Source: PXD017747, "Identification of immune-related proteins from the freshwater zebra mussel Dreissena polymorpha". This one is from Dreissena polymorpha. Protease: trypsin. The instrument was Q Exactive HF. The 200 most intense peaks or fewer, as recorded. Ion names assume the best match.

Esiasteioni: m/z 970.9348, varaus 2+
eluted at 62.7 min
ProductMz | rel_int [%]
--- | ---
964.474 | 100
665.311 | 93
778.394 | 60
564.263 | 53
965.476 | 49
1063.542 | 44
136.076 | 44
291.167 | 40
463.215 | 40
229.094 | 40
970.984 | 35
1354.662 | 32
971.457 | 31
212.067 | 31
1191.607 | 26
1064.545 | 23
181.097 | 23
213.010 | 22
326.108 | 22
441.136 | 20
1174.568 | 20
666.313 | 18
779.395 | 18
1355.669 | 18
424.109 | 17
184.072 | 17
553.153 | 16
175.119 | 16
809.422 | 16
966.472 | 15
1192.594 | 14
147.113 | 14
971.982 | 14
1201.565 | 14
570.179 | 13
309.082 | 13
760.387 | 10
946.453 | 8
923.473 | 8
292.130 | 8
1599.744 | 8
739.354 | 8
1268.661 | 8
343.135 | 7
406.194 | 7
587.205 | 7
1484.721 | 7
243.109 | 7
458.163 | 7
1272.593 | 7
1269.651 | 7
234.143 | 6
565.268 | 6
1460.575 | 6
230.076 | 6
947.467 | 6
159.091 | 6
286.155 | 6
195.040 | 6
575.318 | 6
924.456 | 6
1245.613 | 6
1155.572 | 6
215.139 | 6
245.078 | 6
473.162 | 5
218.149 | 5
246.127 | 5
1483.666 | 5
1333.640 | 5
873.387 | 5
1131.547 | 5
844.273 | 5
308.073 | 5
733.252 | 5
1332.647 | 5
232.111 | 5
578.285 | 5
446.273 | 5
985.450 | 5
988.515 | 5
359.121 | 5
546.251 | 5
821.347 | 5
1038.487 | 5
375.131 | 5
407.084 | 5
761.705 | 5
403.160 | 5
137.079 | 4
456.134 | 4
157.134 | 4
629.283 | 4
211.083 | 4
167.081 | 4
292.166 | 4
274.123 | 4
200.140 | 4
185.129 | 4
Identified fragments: 147.113 y1+; 234.143 y2+; 291.167 y3+; 406.194 y4+; 463.215 y5+; 564.263 y6+; 665.311 y7+; 778.394 y8+; 964.474 y9+; 1063.542 y10+; 1191.607 y11+; 1354.662 y12+; 229.094 b2+; 343.135 b3+; 458.163 b4+; 587.205 b5+; 546.251 y6-H2O+; 760.387 y8-H2O+; 946.453 y9-H2O+; 1174.568 y11-NH3+; 211.083 b2-H2O+; 212.067 b2-NH3+; 326.108 b3-NH3+; 441.136 b4-NH3+; 570.179 b5-NH3+; 215.139 internal-LT; 230.076 internal-ND; 245.078 internal-DE; 286.155 internal-VW; 292.130 internal-YQ; 359.121 internal-NDE; 473.162 internal-NNDE; 136.076 immonium Y; 159.091 immonium W; 137.079 immonium Y isotope; 565.268 y6+ isotope; 666.313 y7+ isotope; 779.395 y8+ isotope; 965.476 y9+ isotope; 966.472 y9+ 2nd isotope; 1064.545 y10+ isotope; 1355.669 y12+ isotope
Assignment: NNNDEYQVWLTTGDGSK
Estimated confidence: 99%
Other candidates: none found
Formula: C82H121N23O32 | Error: +0.1 ppm | Matched intensity: 66% | Bonds covered: 15 of 16 | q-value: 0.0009 | Precursor neutral mass: 1939.855 Da | Peptide ends: one end was not made by the enzyme | Residues the ladder does not order: none